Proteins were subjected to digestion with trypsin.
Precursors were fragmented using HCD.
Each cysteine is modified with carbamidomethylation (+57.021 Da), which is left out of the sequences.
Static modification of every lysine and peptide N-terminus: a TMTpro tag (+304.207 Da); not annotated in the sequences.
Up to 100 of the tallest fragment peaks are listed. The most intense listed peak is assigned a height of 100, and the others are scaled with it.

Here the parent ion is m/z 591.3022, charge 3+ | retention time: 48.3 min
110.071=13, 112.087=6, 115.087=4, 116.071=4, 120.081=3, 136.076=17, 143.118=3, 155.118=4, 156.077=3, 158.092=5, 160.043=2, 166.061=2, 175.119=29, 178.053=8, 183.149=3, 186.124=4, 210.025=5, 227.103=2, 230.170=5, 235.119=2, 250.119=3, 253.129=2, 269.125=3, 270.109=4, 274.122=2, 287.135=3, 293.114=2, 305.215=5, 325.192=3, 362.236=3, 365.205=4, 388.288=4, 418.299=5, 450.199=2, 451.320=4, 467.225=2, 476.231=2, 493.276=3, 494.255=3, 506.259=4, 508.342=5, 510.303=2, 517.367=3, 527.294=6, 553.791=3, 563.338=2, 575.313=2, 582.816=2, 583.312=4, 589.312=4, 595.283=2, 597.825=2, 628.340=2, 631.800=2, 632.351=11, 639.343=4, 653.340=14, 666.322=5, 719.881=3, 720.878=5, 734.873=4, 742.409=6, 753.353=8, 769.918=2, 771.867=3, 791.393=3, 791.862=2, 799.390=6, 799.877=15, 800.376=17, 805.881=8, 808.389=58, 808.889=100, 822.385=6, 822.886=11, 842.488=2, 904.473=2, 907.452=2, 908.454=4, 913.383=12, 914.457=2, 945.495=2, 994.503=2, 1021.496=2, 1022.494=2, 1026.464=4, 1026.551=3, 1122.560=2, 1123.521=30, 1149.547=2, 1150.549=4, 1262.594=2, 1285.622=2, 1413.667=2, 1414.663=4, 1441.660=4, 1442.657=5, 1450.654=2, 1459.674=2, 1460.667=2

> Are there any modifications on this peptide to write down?
Modifications to report: none.

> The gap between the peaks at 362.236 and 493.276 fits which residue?
Gap of 131.040 observed, consistent with residue mass 131.040 for methionine (M).

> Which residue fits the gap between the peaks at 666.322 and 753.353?
Subtraction gives 87.031, which matches the residue mass of serine (S) (87.032).

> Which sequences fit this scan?
GMRPLCSAQYER - high, 99%

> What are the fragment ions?
112.087 (Imm-R-17); 136.076 (Imm-Y); 158.092 (y1-17); 175.119 (y1); 287.135 (y2-17); 305.215 (tag ion); 325.192 (b3^2+); 362.236 (b1); 365.205 (b4-17^2+); 450.199 (y3-17); 467.225 (y3); 493.276 (b2); 553.791 (b7^2+); 589.312 (b8^2+); 595.283 (y4); 631.800 (y10-17^2+); 632.351 (b3-17); 653.340 (b9^2+); 666.322 (y5); 734.873 (b10^2+); 753.353 (y6); 799.390 (b11^2+); 842.488 (b5-17); 913.383 (y7); 1026.464 (y8); 1123.521 (y9); 1262.594 (y10-17)